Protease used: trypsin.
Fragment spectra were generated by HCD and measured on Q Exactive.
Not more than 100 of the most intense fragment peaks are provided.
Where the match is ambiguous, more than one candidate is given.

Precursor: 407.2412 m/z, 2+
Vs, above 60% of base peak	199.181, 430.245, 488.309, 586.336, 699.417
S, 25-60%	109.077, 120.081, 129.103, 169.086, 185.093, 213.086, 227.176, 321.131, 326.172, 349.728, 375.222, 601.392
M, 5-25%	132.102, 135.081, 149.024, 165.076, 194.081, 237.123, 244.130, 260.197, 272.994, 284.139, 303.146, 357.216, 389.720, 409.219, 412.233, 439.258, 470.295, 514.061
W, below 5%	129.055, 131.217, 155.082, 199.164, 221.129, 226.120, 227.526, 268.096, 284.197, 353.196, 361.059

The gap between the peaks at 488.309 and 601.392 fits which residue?
Spacing 113.083 -> leucine or isoleucine (L/I), residue mass 113.084.

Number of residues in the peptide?
7 residues in total.

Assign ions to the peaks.
y2 = 260.197; y4 = 488.309; y5 = 601.392; y6(2+) = 349.728; b2 = 213.086; b3 = 326.172; y1-H2O = 129.103; y4-H2O = 470.295; a2 = 185.093; int PLDL = 439.258

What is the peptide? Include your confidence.
- DPLDLLK, probability 0.85

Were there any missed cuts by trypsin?
None.

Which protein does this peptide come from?
FERM and PDZ domain-containing protein 1 (FRMPD1, Q5SYB0), residues 268 to 274.

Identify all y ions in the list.
y2, y4, y5 and y6.